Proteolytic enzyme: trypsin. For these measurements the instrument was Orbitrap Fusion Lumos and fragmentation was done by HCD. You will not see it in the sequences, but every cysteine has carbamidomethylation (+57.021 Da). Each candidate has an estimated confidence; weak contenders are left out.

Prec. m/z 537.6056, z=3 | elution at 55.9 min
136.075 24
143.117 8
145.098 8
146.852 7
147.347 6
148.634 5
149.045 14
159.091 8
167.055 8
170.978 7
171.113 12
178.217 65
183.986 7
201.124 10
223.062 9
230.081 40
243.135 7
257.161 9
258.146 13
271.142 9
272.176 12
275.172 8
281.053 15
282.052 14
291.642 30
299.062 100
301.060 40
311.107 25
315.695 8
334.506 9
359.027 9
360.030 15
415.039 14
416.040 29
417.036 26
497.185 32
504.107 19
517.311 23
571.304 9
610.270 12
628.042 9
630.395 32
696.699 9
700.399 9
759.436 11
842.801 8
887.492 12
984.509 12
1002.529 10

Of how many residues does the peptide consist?
11 amino acid residues.

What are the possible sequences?
YM[Oxidation]WINQELK[GG]QK [very strong, 99%]

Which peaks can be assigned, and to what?
136.075 = imm. Y, 159.091 = imm. W, 257.161 = y2-H2O, 258.146 = y2-NH3, 275.172 = y2, 311.107 = b2, 497.185 = b3, 517.311 = y3, 610.270 = b4, 630.395 = y4, 759.436 = y5, 887.492 = y6, 984.509 = y7-NH3

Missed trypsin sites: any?
No.

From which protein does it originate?
Kinesin-like protein KIF7 (KIF7, Q2M1P5), residues 1200 to 1210.

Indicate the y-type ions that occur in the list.
y2, y3, y4, y5 and y6.

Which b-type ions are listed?
b2, b3 and b4.